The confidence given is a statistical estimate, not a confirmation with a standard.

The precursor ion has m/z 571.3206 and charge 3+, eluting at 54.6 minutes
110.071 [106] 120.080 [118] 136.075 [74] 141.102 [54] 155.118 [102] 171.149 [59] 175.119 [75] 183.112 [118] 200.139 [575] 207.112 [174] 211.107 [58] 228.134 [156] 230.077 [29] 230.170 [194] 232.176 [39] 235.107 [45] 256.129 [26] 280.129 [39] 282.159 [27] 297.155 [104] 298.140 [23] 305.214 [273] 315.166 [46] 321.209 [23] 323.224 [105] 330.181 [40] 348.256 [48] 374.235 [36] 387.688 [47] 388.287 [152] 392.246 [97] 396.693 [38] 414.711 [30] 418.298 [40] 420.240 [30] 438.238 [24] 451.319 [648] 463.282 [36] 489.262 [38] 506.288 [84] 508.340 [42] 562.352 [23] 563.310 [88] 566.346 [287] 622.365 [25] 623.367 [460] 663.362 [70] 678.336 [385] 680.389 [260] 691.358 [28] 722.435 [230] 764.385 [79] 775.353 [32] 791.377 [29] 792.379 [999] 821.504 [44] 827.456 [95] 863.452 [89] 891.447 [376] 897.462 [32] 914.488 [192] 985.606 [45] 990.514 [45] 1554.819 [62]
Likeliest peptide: (tmtpro)-SNGDNVVVGDK(tmtpro) - 0.99
Chemical formula: C60[13C]14H124N16[15N]4O25
Calculated monoisotopic mass: 1710.9398 Da
Error: +0.1 ppm
Matched intensity: 53%
Bonds covered: 10 of 10
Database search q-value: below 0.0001
Protein match: Inositol 1,4,5-trisphosphate-gated calcium channel ITPR3 (Itpr3, P70227)
Location: 172-182
Taxon: Mus musculus
Observed mass: 1710.940 Da
Residues whose order the peaks leave open: none
Peak annotations: internal DN = 230.077 | whole tag = 305.214 | b1 = 392.246 | y1 = 451.319 | b2-NH3 = 489.262 | b2 = 506.288 | b3 = 563.310 | y2 = 566.346 | y3 = 623.367 | b4 = 678.336 | y4 = 722.435 | a5 = 764.385 | b5-NH3 = 775.353 | b5 = 792.379 | y5 = 821.504 | a6 = 863.452 | b6 = 891.447 | b7 = 990.514

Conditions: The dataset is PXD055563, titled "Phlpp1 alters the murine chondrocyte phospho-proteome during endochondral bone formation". Source organism: Mus musculus. Experimental condition: material: chondrocytes; extract: total protein (unenriched); fraction: 09. For digestion, trypsin was used. Which instrument? Orbitrap Fusion Lumos.